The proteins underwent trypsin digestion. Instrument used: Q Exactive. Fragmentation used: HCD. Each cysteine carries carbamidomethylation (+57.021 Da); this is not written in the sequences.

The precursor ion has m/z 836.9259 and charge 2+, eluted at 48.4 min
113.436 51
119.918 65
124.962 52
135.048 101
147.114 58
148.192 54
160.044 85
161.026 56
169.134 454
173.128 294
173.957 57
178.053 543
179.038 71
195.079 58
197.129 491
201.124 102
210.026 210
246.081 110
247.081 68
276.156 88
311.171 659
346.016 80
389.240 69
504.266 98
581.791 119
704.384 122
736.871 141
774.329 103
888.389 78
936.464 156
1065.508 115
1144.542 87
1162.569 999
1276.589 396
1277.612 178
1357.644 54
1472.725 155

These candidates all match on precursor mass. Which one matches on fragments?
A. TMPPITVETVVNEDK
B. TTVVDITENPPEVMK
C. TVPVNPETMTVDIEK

TVPVNPETMTVDIEK, candidate C. The b and y ion matches total 1 for A, 1 for B and 12 for C.

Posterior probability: 0.99
Peaks accounted for: y(1) at 147.114 | int. VP-CO at 169.134 | a(2) at 173.128 | int. VP at 197.129 | b(2) at 201.124 | y(2) at 276.156 | int. PVN at 311.171 | y(3) at 389.240 | y(4) at 504.266 | y(10)++ at 581.791 | y(6) at 704.384 | y(13)++ at 736.871 | y(8) at 936.464 | y(9) at 1065.508 | y(10) at 1162.569 | y(13) at 1472.725